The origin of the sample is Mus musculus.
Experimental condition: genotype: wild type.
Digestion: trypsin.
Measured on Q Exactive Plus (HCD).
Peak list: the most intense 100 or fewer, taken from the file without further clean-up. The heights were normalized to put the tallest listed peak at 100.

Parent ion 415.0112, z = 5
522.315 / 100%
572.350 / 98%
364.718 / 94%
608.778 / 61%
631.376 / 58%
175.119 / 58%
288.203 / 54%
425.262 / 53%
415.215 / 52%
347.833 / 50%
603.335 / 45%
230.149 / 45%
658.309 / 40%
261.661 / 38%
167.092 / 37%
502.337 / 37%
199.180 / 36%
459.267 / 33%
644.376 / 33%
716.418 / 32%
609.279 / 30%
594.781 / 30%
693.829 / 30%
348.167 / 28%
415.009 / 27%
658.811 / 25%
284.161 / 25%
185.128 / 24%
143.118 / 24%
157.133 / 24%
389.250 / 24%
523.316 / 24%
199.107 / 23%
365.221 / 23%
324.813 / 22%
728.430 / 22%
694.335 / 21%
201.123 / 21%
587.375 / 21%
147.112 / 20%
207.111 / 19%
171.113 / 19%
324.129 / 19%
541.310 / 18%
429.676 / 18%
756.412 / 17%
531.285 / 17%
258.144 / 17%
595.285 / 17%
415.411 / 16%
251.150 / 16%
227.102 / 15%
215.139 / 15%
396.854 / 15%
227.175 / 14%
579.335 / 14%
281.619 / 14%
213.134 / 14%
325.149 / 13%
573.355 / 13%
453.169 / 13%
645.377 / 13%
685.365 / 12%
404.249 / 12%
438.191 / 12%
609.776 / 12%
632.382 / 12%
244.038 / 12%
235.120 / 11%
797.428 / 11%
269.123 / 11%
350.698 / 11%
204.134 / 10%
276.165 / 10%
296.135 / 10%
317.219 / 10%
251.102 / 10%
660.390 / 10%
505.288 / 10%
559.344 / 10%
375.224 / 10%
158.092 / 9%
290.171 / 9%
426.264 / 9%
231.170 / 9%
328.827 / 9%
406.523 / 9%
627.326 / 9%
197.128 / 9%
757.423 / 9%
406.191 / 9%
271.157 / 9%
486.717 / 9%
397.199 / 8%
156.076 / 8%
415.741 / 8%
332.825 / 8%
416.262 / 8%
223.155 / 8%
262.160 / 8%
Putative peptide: (cam)-HEEHERPPFVAYPHLR (50%); alternatively H(cam)EEHERPPFVAYPHLR (15%)
The doubt is over which residue is modified.
Peaks accounted for for the leading candidate:
y1 175.119
y2 288.203
y3 425.262
y3^2 213.134
y4 522.315
y4^2 261.661
y6 756.412
b2 324.129
b3 453.169
b6^2 438.191
b7^2 486.717
b7^3 324.813
b9^2 608.778
b9^3 406.191
b10^2 658.309
b11^2 693.829
y1-17 158.092
y4-17 505.288
b6-17^2 429.676
a1 167.092
a2 296.135
precursor^5 415.009
y4^2 isotope 262.160
b7^3 isotope 325.149
b9^3 isotope 406.523
y3 isotope 426.264
y4 isotope 523.316
b9^2 isotope 609.279
b9^2 2nd isotope 609.776
b10^2 isotope 658.811
b11^2 isotope 694.335